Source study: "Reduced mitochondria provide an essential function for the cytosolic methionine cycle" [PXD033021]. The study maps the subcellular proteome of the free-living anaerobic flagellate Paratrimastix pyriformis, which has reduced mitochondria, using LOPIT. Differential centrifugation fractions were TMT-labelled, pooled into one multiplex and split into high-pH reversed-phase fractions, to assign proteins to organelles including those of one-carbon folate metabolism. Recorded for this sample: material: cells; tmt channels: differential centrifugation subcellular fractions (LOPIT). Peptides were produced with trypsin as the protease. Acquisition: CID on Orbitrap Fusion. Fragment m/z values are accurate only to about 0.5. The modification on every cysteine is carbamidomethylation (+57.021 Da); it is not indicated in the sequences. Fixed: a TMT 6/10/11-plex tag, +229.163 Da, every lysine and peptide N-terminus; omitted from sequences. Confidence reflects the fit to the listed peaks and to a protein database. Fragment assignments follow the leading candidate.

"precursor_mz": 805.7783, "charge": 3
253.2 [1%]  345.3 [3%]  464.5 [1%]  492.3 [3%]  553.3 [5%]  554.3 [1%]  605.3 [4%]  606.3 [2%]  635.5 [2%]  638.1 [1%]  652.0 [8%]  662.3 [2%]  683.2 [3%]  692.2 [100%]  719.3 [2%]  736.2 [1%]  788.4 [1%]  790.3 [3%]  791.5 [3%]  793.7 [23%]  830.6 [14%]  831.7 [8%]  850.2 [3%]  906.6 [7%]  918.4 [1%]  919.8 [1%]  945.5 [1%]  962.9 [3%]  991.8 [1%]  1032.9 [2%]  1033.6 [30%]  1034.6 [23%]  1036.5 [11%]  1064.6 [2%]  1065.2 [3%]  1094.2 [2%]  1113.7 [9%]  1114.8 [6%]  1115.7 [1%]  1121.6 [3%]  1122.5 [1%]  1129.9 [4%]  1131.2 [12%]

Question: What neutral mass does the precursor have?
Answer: Neutral mass = 3 × (m/z − 1.00728) = 2414.313 Da.

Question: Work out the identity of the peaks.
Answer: 830.6 [y8+], 945.5 [y9+ +D], 1113.7 [y11+ +PA], 692.2 [y13++ +LR], 962.9 [y19++], 492.3 [b2+ +DF], 605.3 [b3+ +I], 662.3 [b4+ +G], 790.3 [b6+ +GA], 1033.6 [b8+ +QD], 652.0 [b10++ +LR], 793.7 [b13++ +PAD], 850.2 [b14++ +L], 1036.5 [y20++ or b18++], 606.3 [b3+ isotope], 831.7 [y8+ isotope], 1034.6 [b8+ isotope], 1114.8 [y11+ isotope]

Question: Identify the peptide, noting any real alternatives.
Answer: DFIGGAQDLRPADLLTSAGLR, probability 0.99

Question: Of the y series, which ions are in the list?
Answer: y8, y9, y11, y13 and y19.

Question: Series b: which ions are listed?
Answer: b2, b3, b4, b6, b8, b10, b13 and b14.